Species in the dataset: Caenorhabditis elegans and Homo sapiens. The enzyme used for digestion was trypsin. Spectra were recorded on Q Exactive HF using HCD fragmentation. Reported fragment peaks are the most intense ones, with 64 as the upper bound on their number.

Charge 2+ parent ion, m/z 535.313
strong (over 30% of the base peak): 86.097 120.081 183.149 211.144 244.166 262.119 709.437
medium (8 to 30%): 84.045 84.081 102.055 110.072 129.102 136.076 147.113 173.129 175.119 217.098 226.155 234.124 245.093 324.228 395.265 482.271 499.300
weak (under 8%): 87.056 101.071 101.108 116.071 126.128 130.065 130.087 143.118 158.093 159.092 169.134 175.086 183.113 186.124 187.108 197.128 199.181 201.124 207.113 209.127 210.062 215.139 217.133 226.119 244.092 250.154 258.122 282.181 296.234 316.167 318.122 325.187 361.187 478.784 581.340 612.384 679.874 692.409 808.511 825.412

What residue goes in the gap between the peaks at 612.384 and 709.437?
gap=97.053; residue=proline (P); residue mass=97.053

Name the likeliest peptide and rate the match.
FNVPIPQVR
Posterior probability: 99%

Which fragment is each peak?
{"imm Q-NH3": 84.045, "imm L/I": 86.097, "imm N": 87.056, "imm Q": 101.071, "imm F": 120.081, "y1-NH3": 158.093, "internal VP-CO": 169.134, "y1": 175.119, "internal PI-CO": 183.149, "internal VP": 197.128, "internal PI": 211.144, "internal PQ": 226.119, "a2": 234.124, "b2-NH3": 245.093, "y4++": 250.154, "b2": 262.119, "internal PQV": 325.187, "b3": 361.187, "y4-NH3": 482.271, "y4": 499.300, "y5": 612.384, "y6-NH3": 692.409, "y6": 709.437, "y7": 808.511}